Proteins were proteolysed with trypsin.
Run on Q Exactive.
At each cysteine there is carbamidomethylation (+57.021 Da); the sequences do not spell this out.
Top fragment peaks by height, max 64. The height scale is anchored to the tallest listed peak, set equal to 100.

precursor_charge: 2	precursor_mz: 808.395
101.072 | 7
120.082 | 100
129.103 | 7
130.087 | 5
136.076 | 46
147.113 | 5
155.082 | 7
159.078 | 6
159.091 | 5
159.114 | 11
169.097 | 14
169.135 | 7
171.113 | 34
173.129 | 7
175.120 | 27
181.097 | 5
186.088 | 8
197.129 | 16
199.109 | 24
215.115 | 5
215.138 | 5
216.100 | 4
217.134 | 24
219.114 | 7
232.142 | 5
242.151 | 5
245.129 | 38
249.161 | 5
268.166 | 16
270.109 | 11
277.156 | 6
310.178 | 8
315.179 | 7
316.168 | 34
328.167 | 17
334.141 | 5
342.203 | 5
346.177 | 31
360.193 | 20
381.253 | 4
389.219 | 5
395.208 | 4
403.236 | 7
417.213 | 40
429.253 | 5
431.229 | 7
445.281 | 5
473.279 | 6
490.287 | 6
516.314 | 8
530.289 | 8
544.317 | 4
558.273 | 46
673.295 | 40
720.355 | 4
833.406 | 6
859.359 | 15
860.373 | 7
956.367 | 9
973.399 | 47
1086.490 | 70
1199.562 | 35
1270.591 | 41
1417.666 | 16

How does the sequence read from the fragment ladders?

The precursor at m/z 808.395 with charge 2+ has a neutral mass of 1614.775 Da.

y ladder, read from the C-terminal end, beginning with water plus a proton (19.018):
y1 175.120: +156.102 = R
y2 232.142: +57.022 = G
y3 395.208: +163.066 = Y
y4 558.273: +163.065 = Y
y5 673.295: +115.022 = D
y 859.359: +186.064 = a gap that fits W, or A + D, or E + G (order open)
y 973.399: +114.040 = N
y 1086.490: +113.091 = L/I
y 1199.562: +113.072 = L/I
y 1270.591: +71.029 = A
y 1417.666: +147.075 = F
MH+ minus the last y ion: 198.12 = a gap that fits P + T (order open)

b series from the N-terminal end, starting value H+ (1.007):
b2 199.109: +198.102 = a gap that fits P + T (order open)
b3 346.177: +147.068 = F
b4 417.213: +71.036 = A
b5 530.289: +113.076 = L/I

Partial sequence: [198.102]FALLN[186.064]DYYGR. L = Leu or Ile.

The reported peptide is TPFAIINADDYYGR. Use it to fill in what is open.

TP accounts for the 198.102 gap (calc. 198.100).
AD accounts for the 186.064 gap (calc. 186.064).
Its calculated mass is 1614.768 Da, and the precursor gives 1614.775.

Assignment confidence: high, 99%
Marked peaks:
- imm F, 120.082
- imm Y, 136.076
- a_2, 171.113
- y_1, 175.120
- b_2-H2O, 181.097
- internal NA, 186.088
- b_2, 199.109
- y_2-NH3, 215.115
- internal PF-CO, 217.134
- internal FA, 219.114
- y_2, 232.142
- internal PF, 245.129
- internal PFA, 316.168
- b_3-H2O, 328.167
- b_3, 346.177
- a_4, 389.219
- y_3, 395.208
- b_4, 417.213
- internal PFAI, 429.253
- internal FAII, 445.281
- b_5, 530.289
- y_4, 558.273
- y_5, 673.295
- y_7, 859.359
- y_8-NH3, 956.367
- y_8, 973.399
- y_9, 1086.490
- y_10, 1199.562
- y_11, 1270.591
- y_12, 1417.666